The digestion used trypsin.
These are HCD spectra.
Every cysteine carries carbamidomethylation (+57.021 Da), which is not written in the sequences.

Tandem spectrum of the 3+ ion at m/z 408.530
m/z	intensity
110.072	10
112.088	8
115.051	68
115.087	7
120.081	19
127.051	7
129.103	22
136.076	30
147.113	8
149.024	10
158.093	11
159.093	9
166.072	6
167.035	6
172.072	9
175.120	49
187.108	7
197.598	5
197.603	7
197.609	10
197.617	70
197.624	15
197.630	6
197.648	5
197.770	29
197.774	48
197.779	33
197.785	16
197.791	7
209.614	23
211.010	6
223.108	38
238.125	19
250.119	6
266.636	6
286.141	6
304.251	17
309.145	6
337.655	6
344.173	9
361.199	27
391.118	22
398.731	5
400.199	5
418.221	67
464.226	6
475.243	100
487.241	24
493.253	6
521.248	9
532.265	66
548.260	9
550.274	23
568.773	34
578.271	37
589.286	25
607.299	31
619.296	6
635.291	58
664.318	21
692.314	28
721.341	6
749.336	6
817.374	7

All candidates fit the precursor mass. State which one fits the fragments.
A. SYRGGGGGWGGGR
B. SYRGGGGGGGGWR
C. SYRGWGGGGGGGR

Answer: B

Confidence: 99%
Peak labels: 175.12 = y1; 361.20 = y2; 418.22 = y3; 209.61 = y3++; 475.24 = y4; 238.13 = y4++; 532.27 = y5; 266.64 = y5++; 589.29 = y6; 817.37 = y10; 487.24 = y11++; 568.77 = y12++; 464.23 = b4; 521.25 = b5; 578.27 = b6; 635.29 = b7; 692.31 = b8; 749.34 = b9; 158.09 = y1-NH3; 344.17 = y2-NH3; 309.15 = b7-H2O++; 337.66 = b8-H2O++; 223.11 = a2; 493.25 = a5; 550.27 = a6; 607.30 = a7; 664.32 = a8; 721.34 = a9; 115.05 = internal-GG; 172.07 = internal-GGG; 112.09 = immonium R-NH3; 136.08 = immonium Y; 159.09 = immonium W